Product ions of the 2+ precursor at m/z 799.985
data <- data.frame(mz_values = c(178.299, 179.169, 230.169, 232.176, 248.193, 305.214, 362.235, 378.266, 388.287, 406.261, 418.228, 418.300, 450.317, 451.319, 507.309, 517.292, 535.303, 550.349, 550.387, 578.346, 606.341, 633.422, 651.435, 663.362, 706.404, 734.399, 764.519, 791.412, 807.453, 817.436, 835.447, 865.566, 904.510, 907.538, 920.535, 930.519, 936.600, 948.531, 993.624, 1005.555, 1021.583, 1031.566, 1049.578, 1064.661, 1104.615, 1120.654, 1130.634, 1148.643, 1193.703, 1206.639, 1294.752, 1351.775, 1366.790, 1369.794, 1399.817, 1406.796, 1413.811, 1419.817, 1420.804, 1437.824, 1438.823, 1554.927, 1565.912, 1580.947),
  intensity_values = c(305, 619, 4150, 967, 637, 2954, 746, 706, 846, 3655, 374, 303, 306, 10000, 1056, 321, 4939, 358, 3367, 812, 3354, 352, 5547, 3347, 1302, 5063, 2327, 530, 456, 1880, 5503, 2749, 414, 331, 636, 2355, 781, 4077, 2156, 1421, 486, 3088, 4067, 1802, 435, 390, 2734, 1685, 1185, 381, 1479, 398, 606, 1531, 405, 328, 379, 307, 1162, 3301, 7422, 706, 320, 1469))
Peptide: [+304.2071]-TEAGATLTVK[+304.2071]
Est. probability: 0.99
Modifications: a TMTpro tag on the N-terminus and a TMTpro tag on K10; Molecular formula: C58[13C]14H125N13[15N]4O22; Explained intensity: 72%; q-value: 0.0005; Protein: Myosin-2 (Myh2, G3UW82); Organism: Mus musculus; Neutral mass: 1597.955 Da; Stretches of unproven order: none
Fragment matches:
451.319  y1
651.435  y3
835.447  b6
734.399  b5
535.303  b2
948.531  b7
1049.578  b8
406.261  b1
550.387  y2
606.341  b3
663.362  b4
1031.566  b8-H2O
305.214  tag ion
865.566  y5
1130.634  b9-H2O
930.519  b7-H2O
764.519  y4
993.624  y7
817.436  b6-H2O
1064.661  y8
1148.643  b9
706.404  a5
1193.703  y9
507.309  a2
578.346  a3
936.600  y6
378.266  a1
920.535  a7
1021.583  a8
807.453  a6
1120.654  a9
633.422  y3-H2O
517.292  b2-H2O

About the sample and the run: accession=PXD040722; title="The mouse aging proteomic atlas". The material is from Mus musculus. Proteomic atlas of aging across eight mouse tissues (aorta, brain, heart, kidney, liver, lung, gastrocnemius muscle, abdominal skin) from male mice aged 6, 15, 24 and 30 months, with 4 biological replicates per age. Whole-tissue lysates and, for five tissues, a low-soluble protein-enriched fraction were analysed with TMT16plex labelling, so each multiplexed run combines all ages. The sample: strain: C57BL/6J; genotype: wild type; mixed in run: ages 6, 15, 24 and 30 months. The proteins had been digested by trypsin. Spectrometer: Orbitrap Fusion Lumos.